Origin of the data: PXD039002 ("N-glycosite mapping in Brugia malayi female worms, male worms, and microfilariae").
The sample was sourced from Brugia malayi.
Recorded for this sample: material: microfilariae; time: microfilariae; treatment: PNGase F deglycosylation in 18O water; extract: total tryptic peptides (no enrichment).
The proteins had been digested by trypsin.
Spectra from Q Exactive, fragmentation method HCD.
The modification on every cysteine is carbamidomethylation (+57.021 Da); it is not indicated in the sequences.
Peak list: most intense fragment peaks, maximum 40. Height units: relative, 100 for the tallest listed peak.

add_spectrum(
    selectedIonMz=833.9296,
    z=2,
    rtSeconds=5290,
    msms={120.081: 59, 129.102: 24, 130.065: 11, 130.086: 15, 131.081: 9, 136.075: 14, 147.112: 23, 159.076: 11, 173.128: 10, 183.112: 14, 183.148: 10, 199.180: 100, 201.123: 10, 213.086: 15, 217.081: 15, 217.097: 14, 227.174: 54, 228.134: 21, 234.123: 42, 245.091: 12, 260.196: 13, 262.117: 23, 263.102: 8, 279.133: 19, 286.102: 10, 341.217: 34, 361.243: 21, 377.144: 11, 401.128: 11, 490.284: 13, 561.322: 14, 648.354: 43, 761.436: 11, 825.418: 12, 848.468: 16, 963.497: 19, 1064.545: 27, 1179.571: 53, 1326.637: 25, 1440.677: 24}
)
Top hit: ILNFDTDSISAETLK (99%)
Mods: none; Chemical formula: C73H119N17O27; Monoisotopic mass: 1665.8461 Da; Cleavages seen: 13 of 14; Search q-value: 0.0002; Protein match: Dynein heavy chain, cytoplasmic (Bma-dhc-1, A0A1P6C721); Residues: 3306-3320; Order not shown by the fragments: none
Ion assignments:
120.08 imm(F)
129.10 y1-H2O
130.09 y1-NH3
131.08 internal SA-CO
147.11 y1
159.08 internal SA
173.13 internal SI-CO
183.11 internal SI-H2O
199.18 a2
201.12 internal SI
217.08 internal DT
227.17 b2
228.13 internal LN
234.12 internal NF-CO
260.20 y2
262.12 internal NF
263.10 internal FD
341.22 b3
361.24 y3
377.14 internal NFD
490.28 y4
561.32 y5
648.35 y6
761.44 y7
825.42 prec-NH3++
848.47 y8
963.50 y9
1064.55 y10
1179.57 y11
1326.64 y12
1440.68 y13